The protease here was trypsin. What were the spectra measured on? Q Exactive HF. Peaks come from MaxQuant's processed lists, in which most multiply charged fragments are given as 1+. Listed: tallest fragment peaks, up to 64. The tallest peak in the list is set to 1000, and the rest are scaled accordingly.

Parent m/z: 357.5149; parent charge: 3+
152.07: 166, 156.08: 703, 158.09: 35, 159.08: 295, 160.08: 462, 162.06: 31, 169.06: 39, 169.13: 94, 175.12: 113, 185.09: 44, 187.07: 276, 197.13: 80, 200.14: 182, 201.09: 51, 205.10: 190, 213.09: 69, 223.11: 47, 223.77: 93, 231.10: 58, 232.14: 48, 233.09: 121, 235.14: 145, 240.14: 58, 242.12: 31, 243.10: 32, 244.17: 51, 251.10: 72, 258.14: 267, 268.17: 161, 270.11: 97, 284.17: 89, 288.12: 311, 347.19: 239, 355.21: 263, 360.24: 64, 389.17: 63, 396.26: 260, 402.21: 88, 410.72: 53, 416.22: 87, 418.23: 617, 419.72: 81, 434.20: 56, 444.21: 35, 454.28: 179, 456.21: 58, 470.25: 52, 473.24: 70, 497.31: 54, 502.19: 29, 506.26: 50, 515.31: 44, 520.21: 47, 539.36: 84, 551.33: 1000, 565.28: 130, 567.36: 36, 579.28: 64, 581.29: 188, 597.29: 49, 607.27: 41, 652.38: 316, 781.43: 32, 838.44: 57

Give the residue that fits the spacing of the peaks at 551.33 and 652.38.
The separation is 101.05, consistent with threonine (T) at residue mass 101.05.

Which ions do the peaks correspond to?
mz,ion
156.08,y1
205.10,a2
233.09,b2
268.17,PVA internal
270.11,TGE-H2O internal
284.17,y2
288.12,TGE internal
355.21,y3
389.17,TGET internal
396.26,PVAK internal
410.72,y8-H2O++
419.72,y8++
454.28,y4
470.25,y9++
502.19,b5-H2O
520.21,b5
551.33,y5
652.38,y6
781.43,y7
838.44,y8

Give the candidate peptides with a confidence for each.
MTGETPVAKH
Confidence: 99%

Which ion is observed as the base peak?
The ion observed at m/z 551.33 is y5. It represents the last 5 residues (PVAKH), charge 1+.

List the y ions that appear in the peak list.
y1, y2, y3, y4, y5, y6, y7, y8 and y9.